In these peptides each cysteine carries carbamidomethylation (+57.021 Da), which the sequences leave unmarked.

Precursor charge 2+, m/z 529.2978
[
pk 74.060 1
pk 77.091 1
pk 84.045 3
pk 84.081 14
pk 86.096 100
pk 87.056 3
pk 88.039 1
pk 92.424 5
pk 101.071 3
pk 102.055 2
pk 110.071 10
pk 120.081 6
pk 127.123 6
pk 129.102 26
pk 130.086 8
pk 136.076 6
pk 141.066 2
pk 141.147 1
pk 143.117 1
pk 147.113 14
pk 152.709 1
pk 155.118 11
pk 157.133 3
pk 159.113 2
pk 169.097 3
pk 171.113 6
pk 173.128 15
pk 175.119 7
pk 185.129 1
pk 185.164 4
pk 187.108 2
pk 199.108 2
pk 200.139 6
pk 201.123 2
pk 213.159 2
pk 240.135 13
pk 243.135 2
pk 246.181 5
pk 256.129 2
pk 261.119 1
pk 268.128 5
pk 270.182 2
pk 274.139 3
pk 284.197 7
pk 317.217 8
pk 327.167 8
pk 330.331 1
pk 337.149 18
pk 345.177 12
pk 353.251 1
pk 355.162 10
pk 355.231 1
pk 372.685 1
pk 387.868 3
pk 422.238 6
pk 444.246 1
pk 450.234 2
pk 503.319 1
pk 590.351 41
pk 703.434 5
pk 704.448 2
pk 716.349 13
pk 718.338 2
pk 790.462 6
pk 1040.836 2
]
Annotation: 147.113 (y1 +K); 246.181 (y2 +V); 317.217 (y3 +A); 503.319 (y5 +SV); 590.351 (y6 +S); 703.434 (y7 +I); 790.462 (y8 +S); 268.128 (b3 +(-17.03)-QGV); 355.162 (b4 +S); 129.102 (y1-H2O); 130.086 (y1-NH3); 337.149 (b4-H2O); 450.234 (b5-H2O); 84.045 (a1); 141.066 (a2); 240.135 (a3); 327.167 (a4); 143.117 (int VA-CO); 159.113 (int VS-CO); 169.097 (int VS-H2O); 171.113 (int VA); 173.128 (int SI-CO); 187.108 (int VS); 201.123 (int SI); 256.129 (int SSV-H2O); 270.182 (int VAV); 274.139 (int SSV); 345.177 (int SSVA); 84.081 (immonium K-NH3); 86.096 (immonium L/I); 101.071 (immonium Q)
Rank 1: (-17.03)-QGVSISSVAVK, 0.99
Calculated mass: 1056.5815 Da
Error: -0.5 ppm
Backbone bonds with an ion: 7 of 10
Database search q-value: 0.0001
Species: Helicobacter pylori

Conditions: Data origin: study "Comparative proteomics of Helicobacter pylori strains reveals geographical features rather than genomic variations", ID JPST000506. Sample conditions: organism: Helicobacter pylori. Enzyme used for proteolysis: trypsin.